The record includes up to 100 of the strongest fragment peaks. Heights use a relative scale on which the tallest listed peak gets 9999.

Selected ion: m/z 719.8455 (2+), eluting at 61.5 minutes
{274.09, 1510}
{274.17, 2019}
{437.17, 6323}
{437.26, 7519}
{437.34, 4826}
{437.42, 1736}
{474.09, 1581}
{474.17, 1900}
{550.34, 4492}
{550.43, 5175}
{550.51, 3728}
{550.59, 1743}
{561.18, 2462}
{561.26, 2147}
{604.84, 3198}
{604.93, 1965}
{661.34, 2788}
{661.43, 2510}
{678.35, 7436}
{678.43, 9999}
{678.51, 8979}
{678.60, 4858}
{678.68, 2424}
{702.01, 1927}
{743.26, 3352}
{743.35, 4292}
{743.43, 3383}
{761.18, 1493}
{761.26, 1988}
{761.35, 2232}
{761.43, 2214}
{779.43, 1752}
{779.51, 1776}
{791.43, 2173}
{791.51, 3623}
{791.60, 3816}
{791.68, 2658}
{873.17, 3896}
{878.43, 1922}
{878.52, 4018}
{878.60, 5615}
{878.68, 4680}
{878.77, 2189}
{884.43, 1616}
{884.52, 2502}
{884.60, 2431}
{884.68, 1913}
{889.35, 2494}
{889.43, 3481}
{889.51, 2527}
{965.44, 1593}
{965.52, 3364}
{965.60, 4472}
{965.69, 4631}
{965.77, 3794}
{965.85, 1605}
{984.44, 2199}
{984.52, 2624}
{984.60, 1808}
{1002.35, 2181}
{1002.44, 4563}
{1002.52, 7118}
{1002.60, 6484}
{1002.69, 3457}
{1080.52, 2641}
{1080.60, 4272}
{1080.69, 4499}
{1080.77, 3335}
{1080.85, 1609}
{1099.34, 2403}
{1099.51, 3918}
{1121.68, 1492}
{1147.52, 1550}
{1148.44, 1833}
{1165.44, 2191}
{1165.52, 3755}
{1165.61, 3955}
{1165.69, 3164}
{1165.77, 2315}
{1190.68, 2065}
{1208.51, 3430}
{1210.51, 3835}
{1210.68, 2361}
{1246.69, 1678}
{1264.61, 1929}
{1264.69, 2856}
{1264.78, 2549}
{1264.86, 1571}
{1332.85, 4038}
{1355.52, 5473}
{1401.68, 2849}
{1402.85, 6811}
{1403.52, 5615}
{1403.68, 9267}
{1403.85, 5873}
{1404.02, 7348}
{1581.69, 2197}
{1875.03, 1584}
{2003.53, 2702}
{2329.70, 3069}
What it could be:
1) DDQDSSIQLYVR (prob. 99%)
Molecular formula: C60H95N17O24
Monoisotopic mass: 1437.6736 Da
Mass error: +2.0 ppm
Cleavages seen: 10 of 11
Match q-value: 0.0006
Observed mass: 1437.676 Da
Peptide ends: one end was not made by the enzyme
Residues the ladder does not order: none
Peak annotations:
* 274.17 = y2
* 437.26 = y3
* 550.43 = y4
* 678.43 = y5
* 791.60 = y6
* 878.60 = y7
* 965.69 = y8
* 1080.69 = y9
* 1208.51 = y10
* 604.84 = y10^2
* 474.17 = b4
* 561.18 = b5
* 761.35 = b7
* 889.43 = b8
* 1002.52 = b9
* 1165.61 = b10
* 1264.69 = b11
* 661.34 = y5-NH3
* 1190.68 = y10-H2O
* 743.35 = b7-H2O
* 984.52 = b9-H2O
* 1147.52 = b10-H2O
* 1148.44 = b10-NH3
* 1246.69 = b11-H2O

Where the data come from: Species in the dataset: Mycoplasmoides genitalium G37 and Mycoplasma mycoides subsp. capri str. GM12. Recorded for this sample: strain: JCVI-Syn3A; material: membrane-enriched cell fraction; genotype: synthetic minimal genome; medium: SP4 medium with 3 mg/mL maltose; time: stationary phase; extract: trypsin/Lys-C digest, C18 cleanup. The enzyme used for digestion was trypsin. Which instrument? LTQ Orbitrap Velos Pro. The fragment scans are low resolution (about ±0.5 m/z).